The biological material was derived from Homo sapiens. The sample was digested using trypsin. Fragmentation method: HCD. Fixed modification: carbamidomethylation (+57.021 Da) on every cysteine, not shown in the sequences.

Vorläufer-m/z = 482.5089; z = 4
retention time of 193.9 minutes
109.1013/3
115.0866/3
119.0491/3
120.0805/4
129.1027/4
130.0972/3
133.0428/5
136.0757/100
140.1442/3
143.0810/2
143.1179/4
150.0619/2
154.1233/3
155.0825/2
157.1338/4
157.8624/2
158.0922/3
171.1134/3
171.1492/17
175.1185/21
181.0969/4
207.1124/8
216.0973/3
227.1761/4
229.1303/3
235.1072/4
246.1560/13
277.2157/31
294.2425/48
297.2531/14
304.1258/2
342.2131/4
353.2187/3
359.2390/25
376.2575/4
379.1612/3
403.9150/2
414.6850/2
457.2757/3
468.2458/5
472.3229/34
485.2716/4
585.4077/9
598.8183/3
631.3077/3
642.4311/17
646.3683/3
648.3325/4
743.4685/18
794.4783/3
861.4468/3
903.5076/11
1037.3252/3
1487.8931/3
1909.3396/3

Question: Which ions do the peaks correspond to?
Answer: 115.0866 is int AA-CO | 129.1027 is a2 | 133.0428 is C(cam) immonium | 136.0757 is Y immonium | 143.0810 is int AA | 143.1179 is int GL-CO | 158.0922 is y1-NH3 | 171.1134 is int GL | 175.1185 is y1 | 207.1124 is int YA-CO | 216.0973 is int TN | 227.1761 is int LL | 229.1303 is y2-NH3 | 235.1072 is int YA | 246.1560 is y2 | 342.2131 is y3-NH3 | 353.2187 is b4-H2O | 359.2390 is y3 | 379.1612 is int TNY | 457.2757 is a5 | 468.2458 is b5-NH3 | 472.3229 is y4 | 485.2716 is b5 | 585.4077 is y5 | 631.3077 is b6-NH3 | 642.4311 is y6 | 648.3325 is b6 | 861.4468 is b9 | 903.5076 is y8

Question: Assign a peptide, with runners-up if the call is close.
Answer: {"VGLTNYAAAYCTGLLLAR": "99%"}

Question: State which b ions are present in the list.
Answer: b5, b6 and b9.

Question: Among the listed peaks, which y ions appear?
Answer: y1, y2, y3, y4, y5, y6 and y8.

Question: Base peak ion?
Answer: m/z: 136.0757 | Ion: Y immonium | Description: the immonium ion of tyrosine